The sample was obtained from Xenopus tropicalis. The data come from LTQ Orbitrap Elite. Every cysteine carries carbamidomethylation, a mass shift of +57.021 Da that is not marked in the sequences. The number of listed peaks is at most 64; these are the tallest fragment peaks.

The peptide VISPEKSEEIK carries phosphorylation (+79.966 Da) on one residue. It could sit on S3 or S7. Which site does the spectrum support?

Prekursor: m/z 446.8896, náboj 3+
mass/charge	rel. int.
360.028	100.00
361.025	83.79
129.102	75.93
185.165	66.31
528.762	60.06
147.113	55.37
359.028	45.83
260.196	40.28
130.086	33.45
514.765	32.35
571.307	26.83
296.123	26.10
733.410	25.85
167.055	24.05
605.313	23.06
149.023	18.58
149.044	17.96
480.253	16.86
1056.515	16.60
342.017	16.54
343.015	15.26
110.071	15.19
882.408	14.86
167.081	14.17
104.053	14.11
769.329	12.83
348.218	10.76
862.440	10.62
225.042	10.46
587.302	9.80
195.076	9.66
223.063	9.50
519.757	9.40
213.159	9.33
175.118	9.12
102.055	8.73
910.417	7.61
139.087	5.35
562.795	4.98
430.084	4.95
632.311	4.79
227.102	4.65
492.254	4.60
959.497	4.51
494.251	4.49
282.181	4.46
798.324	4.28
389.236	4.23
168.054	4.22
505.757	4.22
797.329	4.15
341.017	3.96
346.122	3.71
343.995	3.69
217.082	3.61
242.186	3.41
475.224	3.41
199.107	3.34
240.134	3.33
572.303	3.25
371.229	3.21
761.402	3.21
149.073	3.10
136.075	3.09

Checked against y8++ at 480.253, y5 at 605.313 and y6 at 733.410: S3 fits, no fit for S7. Localized to S3: VIS[Phospho]PEKSEEIK.

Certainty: 99%
Peak labels: y1-H2O (129.102); a2 (185.165); y1 (147.113); y2 (260.196); y1-NH3 (130.086); y9-H3PO4++ (514.765); y10-H3PO4++ (571.307); y6 (733.410); y5 (605.313); y8++ (480.253); y7 (862.440); y5-H2O (587.302); b2 (213.159); imm(E) (102.055); y8 (959.497); b3-H3PO4 (282.181); y3 (389.236); SEE internal (346.122); y2-H2O (242.186); y3-H2O (371.229)